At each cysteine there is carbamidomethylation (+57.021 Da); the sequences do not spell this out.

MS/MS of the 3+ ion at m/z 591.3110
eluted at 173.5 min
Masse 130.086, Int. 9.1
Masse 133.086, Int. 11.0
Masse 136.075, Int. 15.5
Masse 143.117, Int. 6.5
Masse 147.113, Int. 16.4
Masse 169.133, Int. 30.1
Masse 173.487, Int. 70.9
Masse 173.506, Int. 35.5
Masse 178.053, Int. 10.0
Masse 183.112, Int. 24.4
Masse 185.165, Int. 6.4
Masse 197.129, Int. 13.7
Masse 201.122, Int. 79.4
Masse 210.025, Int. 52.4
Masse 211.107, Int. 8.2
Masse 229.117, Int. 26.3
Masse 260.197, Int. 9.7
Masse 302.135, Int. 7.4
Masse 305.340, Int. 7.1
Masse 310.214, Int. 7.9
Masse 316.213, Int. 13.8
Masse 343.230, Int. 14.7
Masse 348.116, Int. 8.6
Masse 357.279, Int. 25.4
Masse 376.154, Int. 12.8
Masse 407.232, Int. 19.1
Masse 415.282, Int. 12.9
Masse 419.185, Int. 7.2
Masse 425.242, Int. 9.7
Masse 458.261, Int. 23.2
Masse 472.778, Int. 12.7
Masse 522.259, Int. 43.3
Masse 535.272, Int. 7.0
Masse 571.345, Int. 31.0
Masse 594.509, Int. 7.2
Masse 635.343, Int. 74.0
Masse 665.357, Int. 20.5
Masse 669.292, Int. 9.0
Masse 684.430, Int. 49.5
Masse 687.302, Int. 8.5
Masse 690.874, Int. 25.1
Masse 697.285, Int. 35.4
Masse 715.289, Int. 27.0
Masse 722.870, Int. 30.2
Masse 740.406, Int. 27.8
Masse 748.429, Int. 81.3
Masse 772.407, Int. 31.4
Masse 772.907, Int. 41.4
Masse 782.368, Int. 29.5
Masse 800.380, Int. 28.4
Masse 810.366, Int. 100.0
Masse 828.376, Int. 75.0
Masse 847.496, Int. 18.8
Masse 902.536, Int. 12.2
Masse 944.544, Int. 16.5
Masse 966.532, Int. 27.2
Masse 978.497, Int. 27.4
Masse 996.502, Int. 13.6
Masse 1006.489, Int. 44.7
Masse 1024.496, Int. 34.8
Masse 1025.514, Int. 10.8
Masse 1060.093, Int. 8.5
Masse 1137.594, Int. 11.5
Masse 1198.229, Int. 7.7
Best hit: EVVDSYLPVILDM(ox)IK with a sodium ion in place of a proton (+21.982 Da) (unlocalised) (90%)
Measured neutral mass: 1770.911 Da
Fragment ions: 147.113 (y1), 260.197 (y2), 407.232 (y3), 522.259 (y4), 635.343 (y5), 748.429 (y6), 847.496 (y7), 944.544 (y8), 472.778 (y8²⁺), 722.870 (y12²⁺), 772.407 (y13²⁺), 229.117 (b2), 715.289 (b6), 828.376 (b7), 1024.496 (b9), 130.086 (y1-NH3), 458.261 (y4-CH4SO), 571.345 (y5-CH4SO), 684.430 (y6-CH4SO), 690.874 (y12-CH4SO²⁺), 740.406 (y13-CH4SO²⁺), 211.107 (b2-H2O), 697.285 (b6-H2O), 810.366 (b7-H2O), 1006.489 (b9-H2O), 201.122 (a2), 800.380 (a7), 996.502 (a9), 169.133 (internal PV-CO), 197.129 (internal PV), 310.214 (internal LPV), 376.154 (internal LDM(ox)), 136.075 (Y immonium), 772.907 (y13²⁺ 13C)

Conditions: Sample species: Mus musculus. Protein digestion was performed with trypsin. Acquisition: HCD on Orbitrap Fusion Lumos.